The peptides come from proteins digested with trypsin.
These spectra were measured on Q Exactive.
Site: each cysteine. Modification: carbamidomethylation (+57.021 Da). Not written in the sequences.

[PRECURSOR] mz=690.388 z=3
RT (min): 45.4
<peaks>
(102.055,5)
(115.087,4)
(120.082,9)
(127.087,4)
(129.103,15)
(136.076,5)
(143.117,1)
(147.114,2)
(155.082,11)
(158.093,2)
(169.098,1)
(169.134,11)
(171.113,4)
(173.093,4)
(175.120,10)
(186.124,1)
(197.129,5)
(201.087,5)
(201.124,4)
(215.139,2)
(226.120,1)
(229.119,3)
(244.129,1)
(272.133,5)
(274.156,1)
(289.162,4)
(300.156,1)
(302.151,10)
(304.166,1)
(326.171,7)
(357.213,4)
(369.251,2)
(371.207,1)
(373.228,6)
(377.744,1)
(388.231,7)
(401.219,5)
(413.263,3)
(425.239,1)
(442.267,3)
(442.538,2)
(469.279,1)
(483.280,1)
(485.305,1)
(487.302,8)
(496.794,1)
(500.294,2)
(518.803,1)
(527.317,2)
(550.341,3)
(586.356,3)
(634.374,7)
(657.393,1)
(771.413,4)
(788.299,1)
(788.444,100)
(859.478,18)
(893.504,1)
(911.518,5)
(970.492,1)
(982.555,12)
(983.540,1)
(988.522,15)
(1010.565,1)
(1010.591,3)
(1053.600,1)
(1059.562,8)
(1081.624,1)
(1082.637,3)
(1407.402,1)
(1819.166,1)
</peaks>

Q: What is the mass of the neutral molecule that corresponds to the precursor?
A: The m/z less the proton mass (1.00728), all multiplied by 3, is 2068.142 Da.

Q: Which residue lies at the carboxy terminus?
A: Arginine, i.e. R.

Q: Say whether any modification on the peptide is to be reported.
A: No, there is none to report.

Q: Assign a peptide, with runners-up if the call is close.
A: KLDKTPVEVAEAPGFVVNR (98%)

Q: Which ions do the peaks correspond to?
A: 102.06: imm E, 120.08: imm F, 127.09: int(PG-CO), 143.12: int(VA-CO), 155.08: int(PG), 158.09: y1-NH3+, 169.10: int(AP), 169.13: int(PV-CO), 171.11: int(VA), 173.09: int(AE-CO), 175.12: y1+, 197.13: int(PV), 201.09: int(AE), 201.12: int(LD-CO), 226.12: int(APG), 229.12: int(LD), 244.13: int(DK), 272.13: y2-NH3+, 289.16: y2+, 300.16: int(EVA), 302.15: int(PGF), 304.17: int(GFV), 326.17: int(PVE), 357.21: b3+, 371.21: y3-NH3+, 388.23: y3+, 401.22: int(PGFV), 425.24: int(PVEV), 485.31: b4+, 487.30: y4+, 496.79: b9-H2O++, 586.36: b5+, 634.37: y5+, 771.41: y7-NH3+, 788.44: y7+, 859.48: y8+, 893.50: b8-H2O+, 911.52: b8+, 988.52: y9+, 1010.59: b9+, 1059.56: y10+, 1081.62: b10+

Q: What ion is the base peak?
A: The peak at m/z 788.444 belongs to y7+, i.e. the last 7 residues (PGFVVNR), charge 1+.